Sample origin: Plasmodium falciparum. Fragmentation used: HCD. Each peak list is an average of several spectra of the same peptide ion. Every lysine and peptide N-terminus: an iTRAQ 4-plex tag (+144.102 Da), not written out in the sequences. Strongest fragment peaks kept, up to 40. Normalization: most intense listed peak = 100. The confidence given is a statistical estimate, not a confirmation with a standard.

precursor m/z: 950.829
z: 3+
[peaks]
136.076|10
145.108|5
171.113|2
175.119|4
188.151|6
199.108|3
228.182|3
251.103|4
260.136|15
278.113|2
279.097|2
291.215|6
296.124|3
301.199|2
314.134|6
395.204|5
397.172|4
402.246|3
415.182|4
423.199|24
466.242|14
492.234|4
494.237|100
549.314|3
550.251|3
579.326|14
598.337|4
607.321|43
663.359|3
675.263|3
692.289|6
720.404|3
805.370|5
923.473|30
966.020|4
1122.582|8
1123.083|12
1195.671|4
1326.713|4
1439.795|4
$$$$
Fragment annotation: [(175.119, "y1+ +R"), (402.246, "y3+ +LN"), (549.314, "y4+ +F"), (663.359, "y5+ +N"), (923.473, "y7+ +PY"), (1195.671, "y8+ +K"), (598.337, "y8++"), (1326.713, "y9+ +M"), (1439.795, "y10+ +L"), (720.404, "y10++"), (966.020, "y14++"), (1122.582, "y17++ +PTD"), (260.136, "b1+ +D"), (423.199, "b2+ +Y"), (494.237, "b3+ +A"), (607.321, "b4+ +I"), (395.204, "a2+"), (466.242, "a3+"), (579.326, "a4+"), (171.113, "internal-PT-CO"), (199.108, "internal-PT"), (278.113, "internal-YN"), (296.124, "internal-PTD-H2O"), (314.134, "internal-PTD"), (415.182, "internal-PTDT"), (692.289, "internal-PTDTYN"), (136.076, "imm(Y)"), (145.108, "intact tag"), (1123.083, "y17++ M+1")]
Sequences that fit:
#1 DYAIPTDTYNILMKPYNFLNR, near certain, 99%
Modified residues: only the fixed ones
Explained intensity: 89%
Order not shown by the fragments: P5-D7, T8-I11, P15-Y16, L19-N20